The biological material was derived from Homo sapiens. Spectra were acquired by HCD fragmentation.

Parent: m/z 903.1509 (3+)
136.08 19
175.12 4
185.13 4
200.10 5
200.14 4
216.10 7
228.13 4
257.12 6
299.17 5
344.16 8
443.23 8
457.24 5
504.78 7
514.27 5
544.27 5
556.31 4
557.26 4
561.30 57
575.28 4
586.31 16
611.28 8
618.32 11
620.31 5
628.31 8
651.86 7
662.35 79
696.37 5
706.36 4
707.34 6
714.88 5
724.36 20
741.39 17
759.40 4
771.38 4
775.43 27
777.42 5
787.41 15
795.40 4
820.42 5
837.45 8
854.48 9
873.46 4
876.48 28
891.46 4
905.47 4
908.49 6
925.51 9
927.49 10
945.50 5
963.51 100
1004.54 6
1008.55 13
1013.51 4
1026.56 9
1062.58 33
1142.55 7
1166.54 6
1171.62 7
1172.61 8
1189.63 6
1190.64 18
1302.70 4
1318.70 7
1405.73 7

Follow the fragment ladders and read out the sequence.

The precursor, m/z 903.1509 with charge state 3+, has neutral mass 2706.431 Da.

y series, reading in from the C-terminus, initial value water plus a proton (19.018):
y1 175.12: +156.10 = R
y(n) 561.30: +386.18 = residues left unassigned
y(n) 662.35: +101.05 = T
y(n) 775.43: +113.08 = L/I
y(n) 876.48: +101.05 = T
y(n) 963.51: +87.03 = S
y(n) 1062.58: +99.07 = V
y(n) 1190.64: +128.06 = Q
y(n) 1318.70: +128.06 = possibly Q, or A + G (order not shown)
y(n) 1405.73: +87.03 = S
MH+ exceeds the last y ion by 1301.71, corresponding to residues left unassigned

b series, N-terminal end first, starting from the mass of a proton (1.007):
b2 185.13: +184.12 = possibly A + L/I (order not shown)
b3 299.17: +114.04 = N
b5 514.27: +215.10 = possibly N + T, or Q + S (order not shown)
b6 628.31: +114.04 = N
b7 741.39: +113.08 = L/I
b8 854.48: +113.09 = L/I
b9 925.51: +71.03 = A
b10 1026.56: +101.05 = T
b11 1189.63: +163.07 = Y
b12 1302.70: +113.07 = L/I

These steps get as far as [gap 184.12]N[gap 215.10]NLLATYLS[gap 128.06]QVSTLT[gap 386.18]R, leaving the gaps open. Read L as L or I.

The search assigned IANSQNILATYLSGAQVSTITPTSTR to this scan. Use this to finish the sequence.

184.12 Da is IA, whose residues add up to 184.121.
215.10 Da is SQ, whose residues add up to 215.091.
128.06 Da is GA, whose residues add up to 128.059.
386.18 Da is PTST, whose residues add up to 386.180.
The whole peptide comes to 2706.419 Da, against 2706.431 measured.

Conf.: 99%
Identified fragments: 175.12 (y1); 561.30 (y5); 662.35 (y6); 775.43 (y7); 876.48 (y8); 963.51 (y9); 1062.58 (y10); 1190.64 (y11); 1318.70 (y13); 1405.73 (y14); 927.49 (y18^2+); 185.13 (b2); 299.17 (b3); 514.27 (b5); 628.31 (b6); 741.39 (b7); 854.48 (b8); 925.51 (b9); 1026.56 (b10); 1189.63 (b11); 1302.70 (b12); 544.27 (y5-NH3); 945.50 (y9-H2O); 611.28 (b6-NH3); 724.36 (b7-NH3); 837.45 (b8-NH3); 908.49 (b9-NH3); 1008.55 (b10-H2O); 1171.62 (b11-H2O); 200.10 (int(AQ)); 200.14 (int(NI-CO)); 216.10 (int(SQ)); 228.13 (int(NI)); 257.12 (int(GAQ)); 344.16 (int(SGAQ)); 443.23 (int(SQNI)); 136.08 (imm Y); 1172.61 (b11-H2O iso1)